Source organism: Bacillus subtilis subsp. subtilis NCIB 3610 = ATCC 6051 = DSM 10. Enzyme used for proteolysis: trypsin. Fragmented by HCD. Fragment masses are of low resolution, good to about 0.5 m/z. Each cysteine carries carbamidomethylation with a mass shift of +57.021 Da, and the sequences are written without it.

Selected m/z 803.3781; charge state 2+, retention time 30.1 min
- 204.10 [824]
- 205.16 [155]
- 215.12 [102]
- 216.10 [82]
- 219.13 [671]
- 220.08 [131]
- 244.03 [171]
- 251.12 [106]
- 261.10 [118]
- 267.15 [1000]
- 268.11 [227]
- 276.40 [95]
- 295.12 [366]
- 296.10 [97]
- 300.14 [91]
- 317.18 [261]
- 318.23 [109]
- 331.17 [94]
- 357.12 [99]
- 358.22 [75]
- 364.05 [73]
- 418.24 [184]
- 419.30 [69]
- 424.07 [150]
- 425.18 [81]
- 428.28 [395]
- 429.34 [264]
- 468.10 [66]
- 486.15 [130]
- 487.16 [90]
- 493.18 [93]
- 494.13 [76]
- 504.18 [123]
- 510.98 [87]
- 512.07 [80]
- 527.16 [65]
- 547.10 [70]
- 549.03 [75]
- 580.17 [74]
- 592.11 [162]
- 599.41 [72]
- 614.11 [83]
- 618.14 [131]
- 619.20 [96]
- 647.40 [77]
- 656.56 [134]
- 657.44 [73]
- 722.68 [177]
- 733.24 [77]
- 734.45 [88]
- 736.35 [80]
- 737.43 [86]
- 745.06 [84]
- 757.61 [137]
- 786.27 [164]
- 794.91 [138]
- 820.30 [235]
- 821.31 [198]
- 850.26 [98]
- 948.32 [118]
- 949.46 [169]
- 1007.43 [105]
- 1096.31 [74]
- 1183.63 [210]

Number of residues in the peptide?
Residues: 14.

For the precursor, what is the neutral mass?
Take the m/z, subtract 1.00728, multiply what remains by 2, and you get 1604.742 Da.

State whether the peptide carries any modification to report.
No reportable modification.

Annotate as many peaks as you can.
204.10 = y2 +GK, 317.18 = y3 +I, 418.24 = y4 +T, 733.24 = y7 +DAE, 820.30 = y8 +S, 948.32 = y9 +K, 656.56 = y12++ +ESF, 295.12 = b2 +YM, 424.07 = b3 +E, 786.27 = b6 +SFK, 300.14 = y3-NH3, 647.40 = y12-H2O++, 493.18 = b4-H2O, 428.28 = b7-H2O++, 267.15 = a2, 419.30 = y4 M+1

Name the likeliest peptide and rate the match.
  YMESFKSDAETIGK (very high, 99%)

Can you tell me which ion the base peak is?
m/z 267.15 corresponds to a2, i.e. the first 2 residues (YM), charge 1+, minus CO.